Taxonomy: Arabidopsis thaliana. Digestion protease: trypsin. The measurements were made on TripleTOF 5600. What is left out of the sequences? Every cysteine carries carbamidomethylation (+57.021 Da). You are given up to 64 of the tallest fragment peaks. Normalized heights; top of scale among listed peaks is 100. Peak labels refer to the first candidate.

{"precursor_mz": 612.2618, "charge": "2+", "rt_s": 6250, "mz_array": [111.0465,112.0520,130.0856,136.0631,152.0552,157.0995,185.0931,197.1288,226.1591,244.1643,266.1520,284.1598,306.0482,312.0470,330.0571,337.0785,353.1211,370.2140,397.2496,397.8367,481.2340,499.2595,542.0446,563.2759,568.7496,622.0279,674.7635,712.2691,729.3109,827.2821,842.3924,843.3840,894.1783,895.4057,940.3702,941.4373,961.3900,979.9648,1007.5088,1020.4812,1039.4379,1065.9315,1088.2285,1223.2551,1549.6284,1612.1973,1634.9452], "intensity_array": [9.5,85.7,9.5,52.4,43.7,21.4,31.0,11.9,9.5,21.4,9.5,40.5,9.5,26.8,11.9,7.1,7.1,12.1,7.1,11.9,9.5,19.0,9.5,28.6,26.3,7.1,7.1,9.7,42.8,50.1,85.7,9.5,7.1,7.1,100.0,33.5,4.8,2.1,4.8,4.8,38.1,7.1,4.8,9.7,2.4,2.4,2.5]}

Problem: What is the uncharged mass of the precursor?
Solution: Taking the proton mass 1.00728 off the m/z and then multiplying by 2 gives 1222.509 Da.

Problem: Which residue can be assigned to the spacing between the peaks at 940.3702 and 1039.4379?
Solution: Taking the difference yields 99.0677, in agreement with valine (V), residue mass 99.0684.

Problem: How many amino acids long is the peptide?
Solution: A total of 11 residues.

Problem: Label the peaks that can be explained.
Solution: 244.1643 is y2+, 712.2691 is y6+, 827.2821 is y7+, 940.3702 is y8+, 1039.4379 is y9+, 568.7496 is y10++, 185.0931 is b2+, 284.1598 is b3+, 397.2496 is b4+, 130.0856 is y1-NH3+, 370.2140 is y4-H3PO4+, 499.2595 is y5-H3PO4+, 729.3109 is y7-H3PO4+, 842.3924 is y8-H3PO4+, 266.1520 is b3-H2O+, 157.0995 is a2+, 563.2759 is precursor-H3PO4++, 197.1288 is internal PV

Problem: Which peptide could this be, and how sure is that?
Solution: SPVLDDEGS[Phospho]PK
Confidence: high, 99%
Competing matches: nothing close